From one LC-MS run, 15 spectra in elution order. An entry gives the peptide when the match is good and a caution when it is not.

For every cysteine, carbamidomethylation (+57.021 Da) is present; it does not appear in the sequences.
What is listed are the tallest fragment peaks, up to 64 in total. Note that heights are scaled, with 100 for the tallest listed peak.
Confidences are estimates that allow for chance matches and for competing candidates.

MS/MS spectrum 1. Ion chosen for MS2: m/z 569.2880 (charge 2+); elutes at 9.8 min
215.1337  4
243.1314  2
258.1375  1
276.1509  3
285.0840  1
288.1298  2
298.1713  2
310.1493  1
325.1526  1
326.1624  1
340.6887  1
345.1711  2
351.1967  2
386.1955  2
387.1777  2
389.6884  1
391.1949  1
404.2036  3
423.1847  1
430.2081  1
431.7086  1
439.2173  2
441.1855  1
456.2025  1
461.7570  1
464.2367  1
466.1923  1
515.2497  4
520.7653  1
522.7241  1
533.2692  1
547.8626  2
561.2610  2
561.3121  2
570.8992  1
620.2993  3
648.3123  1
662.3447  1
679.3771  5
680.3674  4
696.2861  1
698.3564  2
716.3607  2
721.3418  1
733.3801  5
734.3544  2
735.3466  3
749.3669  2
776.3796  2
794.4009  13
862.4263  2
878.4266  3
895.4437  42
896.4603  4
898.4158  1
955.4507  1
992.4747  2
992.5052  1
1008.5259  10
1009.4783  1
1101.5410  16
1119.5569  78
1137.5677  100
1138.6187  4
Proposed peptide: ELTDKFQEK
Probability correct: 90%
Also possible: none
Mass error: -8.7 ppm; Residues whose order the peaks leave open: K5-F6, E8-K9
Peak identities: 215.1337 is a2, 243.1314 is b2, 258.1375 is y2-H2O, 276.1509 is y2, 326.1624 is b3-H2O, 345.1711 is internal TDK, 386.1955 is y3-H2O, 387.1777 is y3-NH3, 391.1949 is internal DKF, 404.2036 is y3, 431.7086 is b7^2+, 439.2173 is y7-H2O^2+, 441.1855 is b4-H2O, 533.2692 is y4-H2O, 662.3447 is y5-NH3, 679.3771 is y5, 716.3607 is b6-H2O, 734.3544 is b6, 776.3796 is y6-H2O, 794.4009 is y6, 862.4263 is b7, 878.4266 is y7-NH3, 895.4437 is y7, 1008.5259 is y8, 1137.5677 is prec

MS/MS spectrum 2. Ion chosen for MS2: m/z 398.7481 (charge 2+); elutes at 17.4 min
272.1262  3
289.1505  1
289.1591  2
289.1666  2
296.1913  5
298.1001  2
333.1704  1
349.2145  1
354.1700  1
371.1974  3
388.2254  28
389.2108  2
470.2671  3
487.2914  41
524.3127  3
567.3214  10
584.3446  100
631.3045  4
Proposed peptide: VLPVVNR
Probability correct: 90%
Also possible: none
Mass error: -18.8 ppm; Residues whose order the peaks leave open: N6-R7
Peak identities: 289.1591 is y2, 296.1913 is internal PVV, 349.2145 is y6^2+, 371.1974 is y3-NH3, 388.2254 is y3, 470.2671 is y4-NH3, 487.2914 is y4, 567.3214 is y5-NH3, 584.3446 is y5

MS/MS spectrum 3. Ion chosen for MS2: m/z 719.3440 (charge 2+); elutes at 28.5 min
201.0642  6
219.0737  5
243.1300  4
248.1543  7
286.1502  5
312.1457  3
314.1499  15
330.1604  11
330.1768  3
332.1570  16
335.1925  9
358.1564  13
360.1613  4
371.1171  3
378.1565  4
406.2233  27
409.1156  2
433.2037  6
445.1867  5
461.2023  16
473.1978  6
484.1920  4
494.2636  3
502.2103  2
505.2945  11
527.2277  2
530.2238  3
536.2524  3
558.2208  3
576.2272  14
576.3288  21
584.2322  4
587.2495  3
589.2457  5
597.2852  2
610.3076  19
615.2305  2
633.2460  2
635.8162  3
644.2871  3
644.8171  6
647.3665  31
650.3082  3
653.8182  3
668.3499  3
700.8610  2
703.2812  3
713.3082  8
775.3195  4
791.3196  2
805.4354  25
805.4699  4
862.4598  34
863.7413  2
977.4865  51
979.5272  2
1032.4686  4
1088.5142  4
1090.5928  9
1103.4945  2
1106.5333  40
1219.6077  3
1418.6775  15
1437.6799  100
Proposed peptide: IDMTDGSSEVKGAK
Probability correct: 50%
Also possible: none
Peak identities: 332.1570 is a3, 360.1613 is b3, 461.2023 is b4, 558.2208 is b5-H2O, 576.2272 is b5, 615.2305 is b6-H2O, 633.2460 is b6, 805.4354 is y8, 862.4598 is y9, 977.4865 is y10, 1437.6799 is prec

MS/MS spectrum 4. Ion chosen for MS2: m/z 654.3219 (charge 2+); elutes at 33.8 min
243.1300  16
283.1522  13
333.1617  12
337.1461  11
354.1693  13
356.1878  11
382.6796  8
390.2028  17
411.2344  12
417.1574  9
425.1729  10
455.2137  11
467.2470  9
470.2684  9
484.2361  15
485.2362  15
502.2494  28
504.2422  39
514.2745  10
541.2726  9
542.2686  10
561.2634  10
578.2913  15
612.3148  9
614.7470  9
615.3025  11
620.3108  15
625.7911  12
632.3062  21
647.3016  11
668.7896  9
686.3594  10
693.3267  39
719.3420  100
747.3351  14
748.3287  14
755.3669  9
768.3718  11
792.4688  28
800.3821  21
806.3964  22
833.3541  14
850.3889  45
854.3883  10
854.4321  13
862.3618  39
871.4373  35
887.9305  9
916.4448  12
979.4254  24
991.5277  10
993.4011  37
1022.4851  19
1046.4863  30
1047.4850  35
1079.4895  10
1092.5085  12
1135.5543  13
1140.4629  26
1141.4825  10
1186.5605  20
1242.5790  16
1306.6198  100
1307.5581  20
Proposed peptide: TALSEIDGTAAMK
Probability correct: 90%
Also possible: none
Mass error: -11.2 ppm; Residues whose order the peaks leave open: T1-A2, S4-E5, G8-K13
Peak identities: 484.2361 is b5-H2O, 502.2494 is b5, 504.2422 is y5-NH3, 561.2634 is y6-NH3, 578.2913 is y6, 693.3267 is y7, 806.3964 is y8, 1022.4851 is y10, 1135.5543 is y11
Probable second peptide in the scan: AANAGGVATSALEMSQNSQR, charge 3, m/z 654.98; its peaks: 541.2726 is b7, 632.3062 is y5, 719.3420 is y6, 800.3821 is b10, 979.4254 is y8, 1092.5085 is y9

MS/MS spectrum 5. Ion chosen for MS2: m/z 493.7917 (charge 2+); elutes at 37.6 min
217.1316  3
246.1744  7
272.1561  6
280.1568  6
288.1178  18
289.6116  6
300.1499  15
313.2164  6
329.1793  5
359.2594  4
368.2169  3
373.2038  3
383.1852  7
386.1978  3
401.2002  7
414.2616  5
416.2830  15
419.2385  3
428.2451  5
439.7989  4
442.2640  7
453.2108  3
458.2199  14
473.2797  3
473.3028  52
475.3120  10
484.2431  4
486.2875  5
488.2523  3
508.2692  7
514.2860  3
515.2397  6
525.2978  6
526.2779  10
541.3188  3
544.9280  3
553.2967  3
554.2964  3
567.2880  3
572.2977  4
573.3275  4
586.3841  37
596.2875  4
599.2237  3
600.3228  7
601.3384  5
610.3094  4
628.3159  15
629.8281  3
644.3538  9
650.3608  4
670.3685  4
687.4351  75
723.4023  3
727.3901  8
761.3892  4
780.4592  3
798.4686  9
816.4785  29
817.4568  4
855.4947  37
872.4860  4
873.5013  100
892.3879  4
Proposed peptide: LGETLGGLVK
Probability correct: 98%
Also possible: none
Mass error: -12.1 ppm; Residues whose order the peaks leave open: V9-K10
Peak identities: 246.1744 is y2, 272.1561 is a3, 288.1178 is internal GET, 300.1499 is b3, 329.1793 is internal TLGG, 359.2594 is y3, 373.2038 is a4, 383.1852 is b4-H2O, 401.2002 is b4, 416.2830 is y4, 428.2451 is y9-H2O^2+, 473.3028 is y5, 486.2875 is a5, 514.2860 is b5, 553.2967 is b6-H2O, 586.3841 is y6, 610.3094 is b7-H2O, 628.3159 is b7, 687.4351 is y7, 723.4023 is b8-H2O, 798.4686 is y8-H2O, 816.4785 is y8, 855.4947 is y9-H2O, 873.5013 is y9

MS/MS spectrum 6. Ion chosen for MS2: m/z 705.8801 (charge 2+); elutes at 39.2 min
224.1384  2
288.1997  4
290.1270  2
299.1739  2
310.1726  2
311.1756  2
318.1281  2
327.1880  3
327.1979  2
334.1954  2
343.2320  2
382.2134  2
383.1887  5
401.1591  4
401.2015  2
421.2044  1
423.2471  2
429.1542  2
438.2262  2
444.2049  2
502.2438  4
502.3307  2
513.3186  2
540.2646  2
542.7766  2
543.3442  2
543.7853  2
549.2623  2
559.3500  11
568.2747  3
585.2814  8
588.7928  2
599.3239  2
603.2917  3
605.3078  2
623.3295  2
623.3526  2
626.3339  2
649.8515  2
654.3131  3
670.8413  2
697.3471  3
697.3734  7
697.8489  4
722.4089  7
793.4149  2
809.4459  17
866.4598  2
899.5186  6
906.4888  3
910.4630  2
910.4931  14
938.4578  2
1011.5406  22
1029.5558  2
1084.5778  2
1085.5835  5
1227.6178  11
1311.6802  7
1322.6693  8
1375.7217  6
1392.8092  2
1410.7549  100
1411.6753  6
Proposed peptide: VNLAFDKEALYK
Probability correct: 70%
Also possible: none
Peak identities: 310.1726 is y2, 327.1979 is b3, 423.2471 is y3, 542.7766 is y9^2+, 599.3239 is y10^2+, 623.3295 is y5, 697.3734 is prec-NH3^2+, 866.4598 is y7, 1084.5778 is y9, 1311.6802 is y11, 1410.7549 is prec

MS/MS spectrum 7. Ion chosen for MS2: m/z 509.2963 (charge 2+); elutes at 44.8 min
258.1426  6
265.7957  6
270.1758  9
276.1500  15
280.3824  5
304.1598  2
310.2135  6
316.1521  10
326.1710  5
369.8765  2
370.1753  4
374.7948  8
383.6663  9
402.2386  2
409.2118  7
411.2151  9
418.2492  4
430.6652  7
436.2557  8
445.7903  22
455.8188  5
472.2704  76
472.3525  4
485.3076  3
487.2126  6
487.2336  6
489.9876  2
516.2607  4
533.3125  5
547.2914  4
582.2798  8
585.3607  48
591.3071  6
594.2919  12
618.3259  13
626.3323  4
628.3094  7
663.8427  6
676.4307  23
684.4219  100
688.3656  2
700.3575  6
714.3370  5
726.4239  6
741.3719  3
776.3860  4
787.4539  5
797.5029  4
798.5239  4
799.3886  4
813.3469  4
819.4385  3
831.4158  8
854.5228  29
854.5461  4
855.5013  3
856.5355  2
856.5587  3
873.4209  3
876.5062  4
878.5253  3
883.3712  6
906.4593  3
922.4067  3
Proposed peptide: YGIVLPVEK
Probability correct: 98%
Also possible: none
Mass error: -12.4 ppm; Residues whose order the peaks leave open: P6-V7, E8-K9
Peak identities: 258.1426 is y2-H2O, 270.1758 is internal GIV, 276.1500 is y2, 472.2704 is y4, 585.3607 is y5, 684.4219 is y6, 797.5029 is y7, 854.5461 is y8

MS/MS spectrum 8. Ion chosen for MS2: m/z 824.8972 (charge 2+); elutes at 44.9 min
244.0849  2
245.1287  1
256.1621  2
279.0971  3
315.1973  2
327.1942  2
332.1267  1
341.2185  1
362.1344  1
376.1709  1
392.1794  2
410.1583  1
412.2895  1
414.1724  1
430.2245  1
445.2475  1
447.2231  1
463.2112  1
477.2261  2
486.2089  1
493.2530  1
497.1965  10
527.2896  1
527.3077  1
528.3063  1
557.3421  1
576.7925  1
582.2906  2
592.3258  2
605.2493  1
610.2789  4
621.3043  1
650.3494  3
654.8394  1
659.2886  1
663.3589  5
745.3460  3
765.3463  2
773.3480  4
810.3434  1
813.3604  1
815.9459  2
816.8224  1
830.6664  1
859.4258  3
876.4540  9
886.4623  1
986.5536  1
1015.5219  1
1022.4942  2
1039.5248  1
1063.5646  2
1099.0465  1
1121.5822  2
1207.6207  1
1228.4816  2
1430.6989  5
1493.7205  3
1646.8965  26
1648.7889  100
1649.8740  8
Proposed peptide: AFYDIYPEKFNNK
Probability correct: 75%
Also possible: none
Peak identities: 430.2245 is y7-NH3^2+, 497.1965 is b4, 582.2906 is a5, 610.2789 is b5, 650.3494 is y5, 773.3480 is b6, 859.4258 is y7-NH3, 876.4540 is y7, 1022.4942 is y8-NH3, 1039.5248 is y8, 1430.6989 is y11, 1648.7889 is prec

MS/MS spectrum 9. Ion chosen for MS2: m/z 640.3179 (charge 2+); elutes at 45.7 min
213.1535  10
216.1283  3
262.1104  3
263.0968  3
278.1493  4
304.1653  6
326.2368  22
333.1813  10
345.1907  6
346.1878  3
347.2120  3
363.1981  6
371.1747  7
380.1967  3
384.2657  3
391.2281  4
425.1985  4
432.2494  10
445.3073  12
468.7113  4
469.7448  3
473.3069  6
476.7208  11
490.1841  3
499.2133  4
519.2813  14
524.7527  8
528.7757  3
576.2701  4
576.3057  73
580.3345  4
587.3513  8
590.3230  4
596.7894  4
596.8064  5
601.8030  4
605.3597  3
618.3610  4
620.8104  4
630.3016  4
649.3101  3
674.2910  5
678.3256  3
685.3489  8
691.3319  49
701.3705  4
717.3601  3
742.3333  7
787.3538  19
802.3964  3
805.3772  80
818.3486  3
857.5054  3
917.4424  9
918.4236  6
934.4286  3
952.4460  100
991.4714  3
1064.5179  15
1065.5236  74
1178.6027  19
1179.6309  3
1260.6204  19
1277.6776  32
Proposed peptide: SKFDTYFLMK
Probability correct: 80%
Also possible: none
Peak identities: 278.1493 is y2, 345.1907 is b3-H2O, 363.1981 is b3, 596.8064 is y9^2+, 701.3705 is y5, 742.3333 is b6, 917.4424 is y7, 1064.5179 is y8

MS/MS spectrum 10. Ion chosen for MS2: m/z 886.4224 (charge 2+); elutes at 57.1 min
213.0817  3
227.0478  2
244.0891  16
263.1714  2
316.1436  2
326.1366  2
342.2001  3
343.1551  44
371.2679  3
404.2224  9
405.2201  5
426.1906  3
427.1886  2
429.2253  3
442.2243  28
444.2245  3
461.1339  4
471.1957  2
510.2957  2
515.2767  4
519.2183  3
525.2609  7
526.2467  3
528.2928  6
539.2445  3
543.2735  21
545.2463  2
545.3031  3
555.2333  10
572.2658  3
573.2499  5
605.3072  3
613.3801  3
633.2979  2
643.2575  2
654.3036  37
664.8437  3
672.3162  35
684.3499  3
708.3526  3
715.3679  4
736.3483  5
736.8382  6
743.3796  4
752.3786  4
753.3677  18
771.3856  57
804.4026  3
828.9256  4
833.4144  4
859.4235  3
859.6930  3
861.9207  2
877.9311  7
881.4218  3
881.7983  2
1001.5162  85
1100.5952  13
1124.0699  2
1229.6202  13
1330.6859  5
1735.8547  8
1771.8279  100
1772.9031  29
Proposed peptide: unknown

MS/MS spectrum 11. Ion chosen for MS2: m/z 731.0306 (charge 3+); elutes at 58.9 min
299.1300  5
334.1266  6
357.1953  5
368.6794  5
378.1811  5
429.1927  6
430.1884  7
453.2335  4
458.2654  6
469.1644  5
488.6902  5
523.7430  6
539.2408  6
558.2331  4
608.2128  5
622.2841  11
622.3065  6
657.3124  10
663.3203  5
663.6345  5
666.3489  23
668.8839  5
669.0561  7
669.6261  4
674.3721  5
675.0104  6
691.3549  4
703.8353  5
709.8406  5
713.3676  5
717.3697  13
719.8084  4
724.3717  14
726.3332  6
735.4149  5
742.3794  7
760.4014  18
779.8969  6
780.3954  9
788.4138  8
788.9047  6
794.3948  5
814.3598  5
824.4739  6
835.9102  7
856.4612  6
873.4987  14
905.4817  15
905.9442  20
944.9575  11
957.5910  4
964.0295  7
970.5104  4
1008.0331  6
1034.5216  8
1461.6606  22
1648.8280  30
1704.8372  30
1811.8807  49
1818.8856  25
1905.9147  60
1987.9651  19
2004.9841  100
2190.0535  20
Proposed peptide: unidentified

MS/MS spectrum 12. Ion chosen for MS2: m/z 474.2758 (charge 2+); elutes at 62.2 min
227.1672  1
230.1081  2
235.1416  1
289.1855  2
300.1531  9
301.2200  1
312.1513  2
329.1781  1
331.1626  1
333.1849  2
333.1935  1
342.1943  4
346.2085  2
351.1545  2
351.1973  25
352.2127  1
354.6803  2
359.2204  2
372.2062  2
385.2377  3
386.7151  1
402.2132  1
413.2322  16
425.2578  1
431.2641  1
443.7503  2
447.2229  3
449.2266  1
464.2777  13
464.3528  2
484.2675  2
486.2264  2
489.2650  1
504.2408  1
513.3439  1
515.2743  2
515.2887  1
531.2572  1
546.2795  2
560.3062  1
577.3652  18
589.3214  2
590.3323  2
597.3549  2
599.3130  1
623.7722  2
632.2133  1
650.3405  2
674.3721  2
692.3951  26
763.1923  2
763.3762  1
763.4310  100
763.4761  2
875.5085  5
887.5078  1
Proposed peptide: AIADLLFGK
Probability correct: 85%
Also possible: none
Mass error: -12.4 ppm; Residues whose order the peaks leave open: A1-I2, F7-K9
Peak identities: 289.1855 is y5^2+, 300.1531 is internal IAD, 351.1973 is y3, 413.2322 is internal IADL, 431.2641 is internal LLFG, 464.2777 is y4, 484.2675 is b5, 489.2650 is internal DLLF, 577.3652 is y5, 597.3549 is b6, 674.3721 is y6-H2O, 692.3951 is y6, 763.4310 is y7

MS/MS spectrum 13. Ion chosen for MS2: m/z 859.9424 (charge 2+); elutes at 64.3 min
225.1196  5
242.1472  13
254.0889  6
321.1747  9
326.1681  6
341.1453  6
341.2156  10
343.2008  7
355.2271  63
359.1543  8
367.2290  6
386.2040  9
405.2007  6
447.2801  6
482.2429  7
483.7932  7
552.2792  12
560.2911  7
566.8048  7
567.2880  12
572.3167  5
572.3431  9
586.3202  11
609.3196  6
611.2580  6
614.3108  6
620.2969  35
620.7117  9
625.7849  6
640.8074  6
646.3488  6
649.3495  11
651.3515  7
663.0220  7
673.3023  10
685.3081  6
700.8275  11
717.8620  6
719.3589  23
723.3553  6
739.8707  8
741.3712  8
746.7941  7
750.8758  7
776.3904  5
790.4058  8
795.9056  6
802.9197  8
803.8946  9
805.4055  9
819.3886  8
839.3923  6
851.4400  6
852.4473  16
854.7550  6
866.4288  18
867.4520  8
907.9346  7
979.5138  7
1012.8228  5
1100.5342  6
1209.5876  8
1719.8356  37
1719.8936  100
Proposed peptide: not identified

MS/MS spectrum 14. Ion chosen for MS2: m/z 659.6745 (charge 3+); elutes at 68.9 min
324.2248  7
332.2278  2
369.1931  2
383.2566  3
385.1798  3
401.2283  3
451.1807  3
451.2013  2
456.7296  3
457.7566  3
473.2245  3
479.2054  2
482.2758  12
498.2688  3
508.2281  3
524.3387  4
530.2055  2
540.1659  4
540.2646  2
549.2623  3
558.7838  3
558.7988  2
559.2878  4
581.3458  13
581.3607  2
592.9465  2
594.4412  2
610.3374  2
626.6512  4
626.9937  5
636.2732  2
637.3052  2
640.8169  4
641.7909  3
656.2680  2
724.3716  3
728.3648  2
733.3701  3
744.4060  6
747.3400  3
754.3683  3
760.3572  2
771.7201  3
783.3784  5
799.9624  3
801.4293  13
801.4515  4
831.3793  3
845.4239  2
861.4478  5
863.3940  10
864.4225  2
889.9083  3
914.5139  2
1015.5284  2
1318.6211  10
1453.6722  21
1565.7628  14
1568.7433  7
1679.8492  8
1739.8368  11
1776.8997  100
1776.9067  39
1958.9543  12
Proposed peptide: unidentified

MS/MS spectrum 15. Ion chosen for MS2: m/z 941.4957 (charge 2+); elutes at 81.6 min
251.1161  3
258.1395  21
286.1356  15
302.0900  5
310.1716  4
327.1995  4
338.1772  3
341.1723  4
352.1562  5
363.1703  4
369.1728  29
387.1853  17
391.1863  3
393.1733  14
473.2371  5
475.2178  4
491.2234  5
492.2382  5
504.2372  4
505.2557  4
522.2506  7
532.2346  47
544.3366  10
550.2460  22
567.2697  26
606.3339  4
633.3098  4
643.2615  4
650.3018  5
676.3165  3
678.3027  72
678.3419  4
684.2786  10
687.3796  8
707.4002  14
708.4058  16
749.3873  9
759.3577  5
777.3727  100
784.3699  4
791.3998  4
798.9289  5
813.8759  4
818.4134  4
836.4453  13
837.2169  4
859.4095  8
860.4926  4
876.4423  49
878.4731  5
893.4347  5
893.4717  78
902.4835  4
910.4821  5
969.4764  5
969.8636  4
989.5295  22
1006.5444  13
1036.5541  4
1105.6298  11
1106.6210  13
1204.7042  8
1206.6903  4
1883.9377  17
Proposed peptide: no reliable match

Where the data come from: The digestion used trypsin.